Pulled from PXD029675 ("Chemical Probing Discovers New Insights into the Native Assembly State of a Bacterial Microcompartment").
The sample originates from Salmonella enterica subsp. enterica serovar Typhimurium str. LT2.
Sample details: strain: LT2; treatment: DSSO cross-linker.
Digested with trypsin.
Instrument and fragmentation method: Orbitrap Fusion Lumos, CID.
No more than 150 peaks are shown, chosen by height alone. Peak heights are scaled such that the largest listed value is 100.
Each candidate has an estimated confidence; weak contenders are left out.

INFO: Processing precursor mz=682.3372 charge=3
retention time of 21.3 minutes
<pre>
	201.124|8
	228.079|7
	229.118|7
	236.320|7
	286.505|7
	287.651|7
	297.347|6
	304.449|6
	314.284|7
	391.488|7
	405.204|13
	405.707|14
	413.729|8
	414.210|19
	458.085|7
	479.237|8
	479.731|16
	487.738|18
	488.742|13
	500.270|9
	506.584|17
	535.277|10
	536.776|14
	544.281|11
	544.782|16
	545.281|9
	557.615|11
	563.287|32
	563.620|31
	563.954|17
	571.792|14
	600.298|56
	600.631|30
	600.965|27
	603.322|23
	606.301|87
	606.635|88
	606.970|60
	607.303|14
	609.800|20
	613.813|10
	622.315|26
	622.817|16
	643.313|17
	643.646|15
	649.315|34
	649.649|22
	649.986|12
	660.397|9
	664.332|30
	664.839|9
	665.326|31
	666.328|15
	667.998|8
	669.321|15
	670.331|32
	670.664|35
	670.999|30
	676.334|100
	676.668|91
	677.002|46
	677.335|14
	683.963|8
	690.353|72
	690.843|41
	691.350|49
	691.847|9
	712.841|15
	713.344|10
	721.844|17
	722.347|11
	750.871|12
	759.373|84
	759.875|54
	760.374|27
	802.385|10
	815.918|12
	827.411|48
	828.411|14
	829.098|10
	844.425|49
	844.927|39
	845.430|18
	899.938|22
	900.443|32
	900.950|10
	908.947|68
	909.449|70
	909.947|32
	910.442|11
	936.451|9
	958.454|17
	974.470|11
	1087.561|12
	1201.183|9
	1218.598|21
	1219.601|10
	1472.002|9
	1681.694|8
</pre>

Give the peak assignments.
ion	m/z
y5	603.322
y6	690.353
y7	827.411
y7(2+)	414.210
y8	958.454
y8(2+)	479.731
y10(2+)	571.792
y11(2+)	622.315
y12(2+)	690.843
y13(2+)	759.373
y14(2+)	815.918
y15(2+)	844.425
y15(3+)	563.287
y16(2+)	908.947
y16(3+)	606.301
y17(3+)	649.315
b2	229.118
b6	665.326
b7	802.385
b9	974.470
b9(2+)	487.738
b10	1087.561
b10(2+)	544.281
b11	1218.598
b11(2+)	609.800
b13(2+)	721.844
y7-H2O(2+)	405.204
y16-H2O(2+)	899.938
y16-NH3(2+)	900.443
b10-H2O(2+)	535.277
b12-H2O(2+)	669.321
b13-H2O(2+)	712.841
a2	201.124
precursor-H2O(3+)	676.334
y15(3+)+i	563.620
y15(3+)+2i	563.954
y16(3+)+i	606.635
y16(3+)+2i	606.970
y16(3+)+3i	607.303
y11(2+)+i	622.817
y17(3+)+i	649.649
y17(3+)+2i	649.986
b6+i	666.328
precursor-H2O(3+)+i	676.668
precursor-H2O(3+)+2i	677.002
precursor-H2O(3+)+3i	677.335
y12(2+)+i	691.350
y12(2+)+2i	691.847
b13-H2O(2+)+i	713.344
b13(2+)+i	722.347
y13(2+)+i	759.875
y13(2+)+2i	760.374
y7+i	828.411
y15(2+)+i	844.927
y15(2+)+2i	845.430
y16-NH3(2+)+i	900.950
y16(2+)+i	909.449
y16(2+)+2i	909.947
y16(2+)+3i	910.442
b11+i	1219.601

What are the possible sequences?
VEEGLHHTAIMHSQNVSR (prob. 0.99)